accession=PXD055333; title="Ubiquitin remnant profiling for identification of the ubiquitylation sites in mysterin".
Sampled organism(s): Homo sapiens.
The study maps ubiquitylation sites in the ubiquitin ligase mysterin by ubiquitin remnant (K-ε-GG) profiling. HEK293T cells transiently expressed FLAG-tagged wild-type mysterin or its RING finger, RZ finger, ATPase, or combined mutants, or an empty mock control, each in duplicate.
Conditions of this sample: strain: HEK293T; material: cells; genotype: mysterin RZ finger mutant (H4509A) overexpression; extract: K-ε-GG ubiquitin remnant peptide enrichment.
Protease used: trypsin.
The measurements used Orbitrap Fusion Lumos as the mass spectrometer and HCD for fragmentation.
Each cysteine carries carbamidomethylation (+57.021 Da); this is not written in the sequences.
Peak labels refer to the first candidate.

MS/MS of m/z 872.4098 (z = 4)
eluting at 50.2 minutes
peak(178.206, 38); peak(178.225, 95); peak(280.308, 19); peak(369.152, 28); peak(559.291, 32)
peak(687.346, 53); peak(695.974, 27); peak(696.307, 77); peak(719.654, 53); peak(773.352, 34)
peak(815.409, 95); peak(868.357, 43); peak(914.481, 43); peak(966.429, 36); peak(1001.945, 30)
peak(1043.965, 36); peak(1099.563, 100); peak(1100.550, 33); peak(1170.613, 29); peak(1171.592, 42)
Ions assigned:
ion	m/z
b6-H2O	369.152
y4	559.291
y5	687.346
y6	815.409
b21 2+	868.357
y7	914.481
b23 2+	966.429
b24 2+	1001.945
b25-NH3 2+	1043.965
y9	1099.563
y10	1170.613
Top candidate: GGAGGSPGSSSGSGSSREDSAPVATAAAAGQVQQQQQR
Confidence: 0.60
Other contenders: another sequence or form (prob. 0.40)
Neutral mass: 3485.610 Da